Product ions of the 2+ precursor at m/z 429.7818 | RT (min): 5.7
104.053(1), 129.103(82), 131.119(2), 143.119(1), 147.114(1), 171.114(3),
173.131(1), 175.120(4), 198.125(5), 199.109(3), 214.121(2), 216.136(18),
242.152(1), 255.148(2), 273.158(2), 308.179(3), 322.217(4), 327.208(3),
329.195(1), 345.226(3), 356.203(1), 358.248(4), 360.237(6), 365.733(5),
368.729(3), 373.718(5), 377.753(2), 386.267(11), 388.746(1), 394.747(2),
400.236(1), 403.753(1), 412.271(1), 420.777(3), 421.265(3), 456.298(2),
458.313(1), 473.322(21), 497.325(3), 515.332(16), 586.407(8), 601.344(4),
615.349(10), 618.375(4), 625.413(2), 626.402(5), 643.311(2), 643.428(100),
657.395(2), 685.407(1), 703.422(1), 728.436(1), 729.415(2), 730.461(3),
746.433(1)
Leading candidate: SKGILGRK
Match probability: 99%
Mods: none | Calculated mass: 857.5447 Da | Precursor error: +5.1 ppm | Intensity explained: 75% | Cleavages seen: 6 of 7 | Protein's organism: Acididesulfobacillus acetoxydans
What each peak is: 147.114 = y1+ | 360.237 = y3+ | 473.322 = y4+ | 586.407 = y5+ | 643.428 = y6+ | 322.217 = y6++ | 386.267 = y7++ | 216.136 = b2+ | 273.158 = b3+ | 129.103 = y1-H2O+ | 456.298 = y4-NH3+ | 626.402 = y6-NH3+ | 377.753 = y7-NH3++ | 198.125 = b2-H2O+ | 199.109 = b2-NH3+ | 255.148 = b3-H2O+ | 420.777 = precursor-H2O++ | 421.265 = precursor-NH3++ | 143.119 = int(GI-CO) | 171.114 = int(GI)

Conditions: The sample was taken from Acididesulfobacillus acetoxydans. Sample conditions: strain: DSM 29876; material: cells; medium: anoxic basal medium with glycerol and yeast extract; time: mid-exponential phase; treatment: sulfate as electron acceptor (20 mM sulfate). The digestion used trypsin. Measured on Orbitrap Exploris 480 (HCD).